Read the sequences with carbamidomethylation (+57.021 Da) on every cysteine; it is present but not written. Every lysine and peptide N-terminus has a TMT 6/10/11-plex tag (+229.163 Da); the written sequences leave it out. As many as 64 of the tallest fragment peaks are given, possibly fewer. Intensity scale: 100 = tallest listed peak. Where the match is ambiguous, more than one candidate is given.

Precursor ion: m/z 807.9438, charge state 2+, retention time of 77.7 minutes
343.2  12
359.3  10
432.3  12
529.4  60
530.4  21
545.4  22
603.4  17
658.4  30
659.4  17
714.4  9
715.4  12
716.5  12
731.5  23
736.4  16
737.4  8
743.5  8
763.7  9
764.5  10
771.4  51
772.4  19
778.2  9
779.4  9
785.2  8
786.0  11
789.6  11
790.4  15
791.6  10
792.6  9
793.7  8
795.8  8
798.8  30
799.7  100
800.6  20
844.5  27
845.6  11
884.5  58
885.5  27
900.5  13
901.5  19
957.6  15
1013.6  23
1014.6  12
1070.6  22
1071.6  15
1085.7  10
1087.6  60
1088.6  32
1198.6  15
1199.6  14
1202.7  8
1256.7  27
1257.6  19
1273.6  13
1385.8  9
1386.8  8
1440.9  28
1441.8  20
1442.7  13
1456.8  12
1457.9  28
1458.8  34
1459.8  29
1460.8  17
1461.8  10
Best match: EGNQILWQLER, very strong
Molecular formula: C69[13C]4H116N19[15N]O21 | Cleavages seen: 9 of 10 | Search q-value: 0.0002 | Residues whose order the peaks leave open: L9-E10
Annotated peaks: 359.3 (b1); 530.4 (b3); 545.4 (y4); 658.4 (b4); 659.4 (b4 13C); 714.4 (y5-NH3); 731.5 (y5); 743.5 (a5); 771.4 (b5); 772.4 (b5 13C); 798.8 (parent-H2O(2+)); 844.5 (y6); 845.6 (y6 13C); 884.5 (b6); 885.5 (b6 13C); 957.6 (y7); 1070.6 (b7); 1071.6 (b7 13C); 1085.7 (y8); 1198.6 (b8); 1199.6 (y9); 1256.7 (y10); 1257.6 (y10 13C); 1440.9 (b10); 1441.8 (b10 13C)

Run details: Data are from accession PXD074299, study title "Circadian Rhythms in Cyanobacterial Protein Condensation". The biological material was derived from Synechococcus elongatus PCC 7942 = FACHB-805. Recorded for this sample: strain: PCC 7942; time: dawn; extract: soluble supernatant fraction. The protein sample was treated with trypsin for digestion. Fragmentation: CID; instrument: Orbitrap Fusion Lumos. Fragment m/z values are accurate only to about 0.5.